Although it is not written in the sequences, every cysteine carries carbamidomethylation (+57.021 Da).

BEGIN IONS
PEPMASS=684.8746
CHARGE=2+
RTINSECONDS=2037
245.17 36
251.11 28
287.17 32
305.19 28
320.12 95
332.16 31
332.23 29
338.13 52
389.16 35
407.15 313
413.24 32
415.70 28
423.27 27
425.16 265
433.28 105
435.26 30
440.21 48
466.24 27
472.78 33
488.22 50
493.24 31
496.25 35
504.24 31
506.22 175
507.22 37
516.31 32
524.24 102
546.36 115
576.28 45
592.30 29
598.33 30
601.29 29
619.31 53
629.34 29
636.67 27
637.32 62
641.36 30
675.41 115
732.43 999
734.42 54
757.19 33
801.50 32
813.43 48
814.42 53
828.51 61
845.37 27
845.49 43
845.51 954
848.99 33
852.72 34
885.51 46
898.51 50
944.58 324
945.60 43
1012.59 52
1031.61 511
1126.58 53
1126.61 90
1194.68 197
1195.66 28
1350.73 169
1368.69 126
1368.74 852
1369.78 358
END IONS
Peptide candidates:
#1 SSYSVIGEITGKK [confident]
Mods: none | Calculated mass: 1367.7296 Da | Error: +3.7 ppm | Backbone bonds with an ion: 10 of 12 | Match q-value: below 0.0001 | Species: Chryseobacterium nematophagum | Precursor neutral mass: 1367.735 Da
Peak assignments:
320.12 b3-H2O
332.23 y3
407.15 b4-H2O
413.24 int. IGEI
425.16 b4
433.28 y4
506.22 b5-H2O
516.31 y10^2
524.24 b5
546.36 y5
619.31 b6-H2O
637.32 b6
641.36 y12^2
675.41 y6
732.43 y7
845.51 y8
944.58 y9
1031.61 y10
1194.68 y11
1368.74 precursor

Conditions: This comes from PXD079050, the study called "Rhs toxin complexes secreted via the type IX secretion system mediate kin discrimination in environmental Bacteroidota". The biological source of the sample is Chryseobacterium nematophagum. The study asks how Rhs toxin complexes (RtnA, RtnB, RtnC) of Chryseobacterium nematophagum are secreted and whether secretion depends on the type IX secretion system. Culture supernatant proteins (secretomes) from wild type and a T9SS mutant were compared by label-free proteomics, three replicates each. Conditions of this sample: material: culture supernatant (secreted proteins); time: overnight culture; extract: TCA precipitation. Proteins were digested with trypsin. MS instrument: timsTOF HT.